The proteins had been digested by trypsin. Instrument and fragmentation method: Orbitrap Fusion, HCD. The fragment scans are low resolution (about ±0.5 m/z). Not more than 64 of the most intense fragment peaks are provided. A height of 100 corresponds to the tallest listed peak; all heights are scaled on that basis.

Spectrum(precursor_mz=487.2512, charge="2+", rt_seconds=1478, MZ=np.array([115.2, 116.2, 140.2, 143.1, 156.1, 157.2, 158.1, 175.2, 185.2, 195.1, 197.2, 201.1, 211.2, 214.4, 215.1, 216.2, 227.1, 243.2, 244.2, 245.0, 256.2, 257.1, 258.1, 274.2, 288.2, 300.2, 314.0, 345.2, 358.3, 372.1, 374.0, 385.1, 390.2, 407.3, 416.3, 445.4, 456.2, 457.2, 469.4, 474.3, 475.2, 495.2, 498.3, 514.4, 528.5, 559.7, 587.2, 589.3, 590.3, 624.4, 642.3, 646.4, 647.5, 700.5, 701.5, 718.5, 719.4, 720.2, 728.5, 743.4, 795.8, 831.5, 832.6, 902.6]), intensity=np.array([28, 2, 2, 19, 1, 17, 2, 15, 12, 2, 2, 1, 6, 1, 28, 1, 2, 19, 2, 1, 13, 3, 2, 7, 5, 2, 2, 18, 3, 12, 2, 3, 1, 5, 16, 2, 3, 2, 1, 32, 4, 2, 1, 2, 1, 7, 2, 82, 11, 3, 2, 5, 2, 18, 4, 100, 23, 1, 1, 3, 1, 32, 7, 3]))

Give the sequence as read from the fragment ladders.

For the precursor at m/z 487.2512 in charge state 2+, the neutral mass is 972.488 Da.

y series, reading in from the C-terminus, initial value water plus a proton (19.018):
y1 175.2: +156.2 = R
y2 274.2: +99.0 = V
y3 345.2: +71.0 = A
y4 474.3: +129.1 = E
y5 589.3: +115.0 = D
y6 718.5: +129.2 = E
y7 831.5: +113.0 = L/I
y8 902.6: +71.1 = A
What is left from the last y ion to MH+: 70.9 = A

b ladder, starting at 1.007 for a proton, read from the N-terminus:
b2 143.1: +142.1 = possibly A + A
b3 256.2: +113.1 = L/I

Result: AAIEDEAVR, 972.488 Da (calculated). The ladders do not distinguish L from I.

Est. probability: 99%
Marked peaks:
y6: 718.5
y5: 589.3
y4: 474.3
y7: 831.5
a2: 115.2
y6 M+1: 719.4
b2: 143.1
y3: 345.2
b7 or y6-H2O: 700.5
y1-H2O: 157.2
y7++: 416.3
y1: 175.2
b3: 256.2
y5 M+1: 590.3
y7 M+1: 832.6
y2: 274.2
y7-H2O++: 407.3
y4 M+1: 475.2
y4-H2O: 456.2
y8: 902.6